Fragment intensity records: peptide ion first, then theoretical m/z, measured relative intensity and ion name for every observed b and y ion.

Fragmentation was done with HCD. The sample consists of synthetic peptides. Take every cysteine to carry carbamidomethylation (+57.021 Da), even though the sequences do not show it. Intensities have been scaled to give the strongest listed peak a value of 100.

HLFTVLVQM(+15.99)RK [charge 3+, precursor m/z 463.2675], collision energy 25
569.326  100 y9++; 598.335  79 b5; 625.868  64 y10++; 578.308  61 y4; 251.150  49 b2; 711.419  45 b6;
677.376  43 y5; 147.113  28 y1; 339.192  23 y5++; 395.734  19 y6++; 499.266  19 b4; 450.249  15 y3;
790.460  14 y6; 495.792  13 y8++; 289.658  9 y4++; 356.213  7 b6++; 445.268  5 y7++; 810.487  5 b7;
303.214  3 y2; 889.529  3 y7; 405.747  2 b7++

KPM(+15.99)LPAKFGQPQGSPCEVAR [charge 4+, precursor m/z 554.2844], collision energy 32
731.350  100 y6; 366.179  82 y6++; 634.298  54 y5; 474.267  51 y4; 557.807  36 b10++; 345.224  25 y3;
875.404  23 y8; 486.274  20 b4; 742.390  18 b14++; 654.364  17 b6; 698.874  14 b13++; 175.119  12 y1;
246.156  11 y2; 670.363  11 b12++; 606.334  9 b11++; 466.252  7 b13+++; 226.155  5 b2; 818.383  4 y7;
1114.608  4 b10; 373.190  3 b3; 409.695  3 y7++; 447.245  3 b12+++; 465.267  3 b8++; 782.459  3 b7;
372.207  2 b10+++; 493.778  2 b9++; 495.262  2 b14+++; 527.613  2 b15+++; 550.761  2 y10++; 583.327  2 b5;
292.167  1 b5++; 317.652  1 y5++; 935.453  1 b17++

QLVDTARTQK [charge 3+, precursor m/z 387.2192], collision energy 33
819.432  100 y7; 410.220  89 y7++; 352.706  72 y6++; 704.405  72 y6; 147.113  65 y1; 459.754  49 y8++;
603.357  45 y5; 507.272  15 b9++; 532.320  14 y4; 376.219  11 y3; 302.182  10 y5++; 516.296  8 y9++;
918.500  7 y8; 443.243  5 b8++; 242.150  4 b2

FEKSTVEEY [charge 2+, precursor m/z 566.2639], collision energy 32
182.081  100 y1; 692.361  17 b6; 821.404  16 b7; 277.118  12 b2; 855.409  12 y7; 593.293  9 b5;
950.447  8 b8; 492.245  6 b4; 311.124  5 y2; 405.213  5 b3; 411.206  4 b7++; 428.208  3 y7++;
440.166  2 y3; 539.235  2 y4; 984.452  2 y8; 475.727  1 b8++

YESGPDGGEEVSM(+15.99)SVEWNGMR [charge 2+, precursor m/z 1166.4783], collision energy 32
1212.514  100 y10; 792.346  77 y6; 663.303  64 y5; 978.446  53 y8; 477.224  42 y4; 363.181  36 y3;
1311.582  32 y11; 175.119  31 y1; 293.113  28 b2; 1440.625  27 y12; 948.399  26 y17++; 891.414  25 y7;
1125.482  25 y9; 1683.710  14 y15; 1021.375  11 b10; 1569.667  11 y13; 1626.689  11 y14; 976.909  10 y18++;
1120.443  10 b11; 649.246  9 b6; 306.159  6 y2; 706.268  6 b7; 1798.737  6 y16; 763.289  5 b8;
380.145  4 b3; 437.167  2 b4

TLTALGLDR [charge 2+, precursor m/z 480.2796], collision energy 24
745.420  100 y7; 460.251  41 y4; 215.139  35 b2; 573.336  29 y5; 644.373  26 y6; 316.187  8 b3;
373.214  6 y7++; 387.224  6 b4; 175.119  3 y1; 403.230  3 y3; 500.308  3 b5; 287.171  2 y5++;
290.146  2 y2; 429.756  2 y8++

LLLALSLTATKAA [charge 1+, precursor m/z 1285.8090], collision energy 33
411.297  100 b4; 340.259  55 b3; 227.175  47 b2; 611.413  34 b6; 524.381  21 b5; 1196.761  21 b12;
562.320  17 y6; 289.187  16 y3; 390.235  15 y4; 461.272  15 y5; 762.436  14 y8; 675.404  9 y7;
825.544  7 b8